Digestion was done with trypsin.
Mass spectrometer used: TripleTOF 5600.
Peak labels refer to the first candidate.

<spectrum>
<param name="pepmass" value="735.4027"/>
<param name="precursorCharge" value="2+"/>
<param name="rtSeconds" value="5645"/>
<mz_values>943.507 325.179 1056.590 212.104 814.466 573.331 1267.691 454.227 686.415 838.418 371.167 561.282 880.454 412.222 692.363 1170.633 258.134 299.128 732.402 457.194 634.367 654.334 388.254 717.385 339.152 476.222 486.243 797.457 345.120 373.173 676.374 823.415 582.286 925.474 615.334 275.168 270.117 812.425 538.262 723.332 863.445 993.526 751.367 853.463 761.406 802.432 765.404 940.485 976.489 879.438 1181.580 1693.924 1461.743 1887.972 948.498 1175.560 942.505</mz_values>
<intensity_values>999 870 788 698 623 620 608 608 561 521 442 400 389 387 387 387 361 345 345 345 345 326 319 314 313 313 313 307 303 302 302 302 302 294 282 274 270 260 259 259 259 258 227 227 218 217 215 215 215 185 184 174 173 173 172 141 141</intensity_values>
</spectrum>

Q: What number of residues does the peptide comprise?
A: 13 residues long.

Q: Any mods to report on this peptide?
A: None to report.

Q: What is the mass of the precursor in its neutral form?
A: Multiplying (m/z − 1.00728) by 2 gives a neutral mass of 1468.791 Da.

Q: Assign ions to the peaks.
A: 275.17: y2 +QK, 388.25: y3 +I, 573.33: y5 +NA, 686.42: y6 +L, 814.47: y7 +Q, 943.51: y8 +E, 1056.59: y9 +I, 1170.63: y10 +N, 1267.69: y11 +P, 879.44: b8-H2O, 454.23: internal-PNIE

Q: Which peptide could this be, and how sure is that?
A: {"TTPNIEQLNAIQK": "95%"}

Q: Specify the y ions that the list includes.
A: y2, y3, y5, y6, y7, y8, y9, y10 and y11.

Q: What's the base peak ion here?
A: m/z 943.507 is due to y8, that is, the last 8 residues (EQLNAIQK), charge 1+.

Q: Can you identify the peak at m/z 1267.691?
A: m/z 1267.691 represents y11, namely the last 11 residues (PNIEQLNAIQK), charge 1+.

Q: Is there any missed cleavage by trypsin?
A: Zero.